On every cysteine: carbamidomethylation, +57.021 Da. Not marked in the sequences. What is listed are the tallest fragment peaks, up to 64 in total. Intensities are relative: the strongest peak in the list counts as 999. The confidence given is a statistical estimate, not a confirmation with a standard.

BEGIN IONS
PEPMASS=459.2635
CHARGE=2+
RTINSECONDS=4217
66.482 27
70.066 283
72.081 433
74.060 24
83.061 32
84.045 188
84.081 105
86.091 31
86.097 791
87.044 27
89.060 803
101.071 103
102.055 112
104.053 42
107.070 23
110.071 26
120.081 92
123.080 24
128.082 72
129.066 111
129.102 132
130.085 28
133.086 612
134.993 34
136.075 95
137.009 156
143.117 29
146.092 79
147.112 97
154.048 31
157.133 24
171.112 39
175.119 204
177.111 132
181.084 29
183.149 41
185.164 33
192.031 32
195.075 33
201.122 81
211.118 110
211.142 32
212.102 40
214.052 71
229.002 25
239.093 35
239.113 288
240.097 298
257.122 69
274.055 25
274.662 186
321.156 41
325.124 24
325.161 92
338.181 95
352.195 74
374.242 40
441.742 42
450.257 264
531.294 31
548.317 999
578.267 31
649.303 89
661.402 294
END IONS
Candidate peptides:
1) QQLPIYR: fairly confident, 95%
Mods: none
Mass error: -0.7 ppm
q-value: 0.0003
Protein: Transcription factor A, mitochondrial (TFAM, F7FXP0)
Location: 63-69
Precursor neutral mass: 916.512 Da
Residues the ladder does not order: P4-I5
Identified fragments:
- imm(P), 70.066
- imm(Q-NH3), 84.045
- imm(L/I), 86.097
- a1, 101.071
- imm(Y), 136.075
- y1, 175.119
- int(LP-CO), 183.149
- int(LP), 211.142
- b2-H2O, 239.113
- b2-NH3, 240.097
- b2, 257.122
- y4^2, 274.662
- y2-NH3, 321.156
- y2, 338.181
- b3-H2O, 352.195
- p-H2O^2, 450.257
- y4-NH3, 531.294
- y4, 548.317
- y5, 661.402

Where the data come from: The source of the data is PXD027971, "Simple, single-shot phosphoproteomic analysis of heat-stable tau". The study covers Macaca mulatta and Rattus norvegicus. Sample conditions: material: dorsolateral prefrontal cortex; time: 7 years of age; age group: young; extract: heat-stable fraction, total lysate (unenriched). The digesting enzyme was trypsin. The experiment used Q Exactive as its mass spectrometer.